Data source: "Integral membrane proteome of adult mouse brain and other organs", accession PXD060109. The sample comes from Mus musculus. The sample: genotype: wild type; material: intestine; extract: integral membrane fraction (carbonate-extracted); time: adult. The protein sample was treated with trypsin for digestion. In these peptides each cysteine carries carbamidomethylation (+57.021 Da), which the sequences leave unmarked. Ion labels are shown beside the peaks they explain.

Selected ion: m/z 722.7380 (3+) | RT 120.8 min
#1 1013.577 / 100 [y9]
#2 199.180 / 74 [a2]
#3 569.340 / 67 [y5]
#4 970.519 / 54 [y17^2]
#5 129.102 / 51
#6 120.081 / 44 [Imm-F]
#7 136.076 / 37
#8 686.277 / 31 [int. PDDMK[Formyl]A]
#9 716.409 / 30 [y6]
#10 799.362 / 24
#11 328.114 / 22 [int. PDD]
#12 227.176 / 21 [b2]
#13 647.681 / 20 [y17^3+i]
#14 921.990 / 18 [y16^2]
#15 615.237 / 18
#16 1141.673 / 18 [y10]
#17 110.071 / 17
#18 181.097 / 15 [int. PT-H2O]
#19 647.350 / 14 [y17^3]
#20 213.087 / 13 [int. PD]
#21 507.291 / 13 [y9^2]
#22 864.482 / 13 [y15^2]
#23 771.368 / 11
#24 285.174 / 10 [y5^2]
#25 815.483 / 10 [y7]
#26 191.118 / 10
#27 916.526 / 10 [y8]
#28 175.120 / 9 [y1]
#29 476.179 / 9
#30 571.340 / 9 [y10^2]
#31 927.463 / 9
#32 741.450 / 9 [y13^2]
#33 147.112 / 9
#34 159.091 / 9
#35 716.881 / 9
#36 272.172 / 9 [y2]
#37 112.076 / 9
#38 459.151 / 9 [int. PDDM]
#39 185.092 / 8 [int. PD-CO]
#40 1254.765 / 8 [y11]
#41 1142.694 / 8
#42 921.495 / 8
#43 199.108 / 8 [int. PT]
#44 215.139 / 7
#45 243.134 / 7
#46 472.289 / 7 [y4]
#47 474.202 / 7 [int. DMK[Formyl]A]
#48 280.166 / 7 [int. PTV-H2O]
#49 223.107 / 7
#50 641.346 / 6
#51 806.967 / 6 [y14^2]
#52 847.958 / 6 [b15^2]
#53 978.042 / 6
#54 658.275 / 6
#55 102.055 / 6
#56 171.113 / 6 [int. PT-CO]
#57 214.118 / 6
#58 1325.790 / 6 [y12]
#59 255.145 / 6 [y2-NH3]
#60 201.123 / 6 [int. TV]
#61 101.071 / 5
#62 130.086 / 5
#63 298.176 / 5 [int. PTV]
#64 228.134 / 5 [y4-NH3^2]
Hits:
1. LLPDDMK[Formyl]ALKPTVFPTVPR (confidence 90%)
Mods: formylation on K7
Calculated monoisotopic mass: 2165.1918 Da
Mass error: +0.1 ppm
Matched intensity: 71%
Cleavages seen: 16 of 18
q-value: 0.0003
Protein: Long-chain-fatty-acid--CoA ligase 5 (Acsl5, Q8JZR0)
Residues: 335-353
Order not fixed by the main ion series: T16-V17